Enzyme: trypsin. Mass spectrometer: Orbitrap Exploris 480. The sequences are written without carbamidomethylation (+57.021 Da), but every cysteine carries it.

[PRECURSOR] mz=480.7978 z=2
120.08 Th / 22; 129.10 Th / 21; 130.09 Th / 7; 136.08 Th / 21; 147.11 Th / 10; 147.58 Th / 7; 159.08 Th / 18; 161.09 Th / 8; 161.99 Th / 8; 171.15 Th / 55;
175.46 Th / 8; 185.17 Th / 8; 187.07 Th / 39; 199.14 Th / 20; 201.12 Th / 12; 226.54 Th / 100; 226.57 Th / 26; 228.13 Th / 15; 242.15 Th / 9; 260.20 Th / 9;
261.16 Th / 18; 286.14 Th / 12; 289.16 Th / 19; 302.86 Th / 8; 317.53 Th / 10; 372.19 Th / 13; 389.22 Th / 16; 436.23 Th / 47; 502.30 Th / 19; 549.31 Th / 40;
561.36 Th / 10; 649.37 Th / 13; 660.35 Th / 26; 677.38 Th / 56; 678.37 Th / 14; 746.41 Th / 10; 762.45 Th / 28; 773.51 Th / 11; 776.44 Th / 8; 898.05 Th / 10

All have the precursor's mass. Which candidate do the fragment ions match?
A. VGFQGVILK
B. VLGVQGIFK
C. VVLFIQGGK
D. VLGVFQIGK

It is C, VVLFIQGGK.

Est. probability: 0.99
Ion assignments:
120.08 imm F
129.10 y_1-H2O
130.09 y_1-NH3
147.11 y_1
171.15 a_2
199.14 b_2
261.16 y_3
372.19 y_4-NH3
389.22 y_4
502.30 y_5
649.37 y_6
762.45 y_7
Likely also present: DAVQIFGGR, 2+, precursor 481.76. Ions: b_2 187.07, b_3 286.14, y_3 289.16, y_4 436.23, y_5 549.31, y_6 677.38, y_7 776.44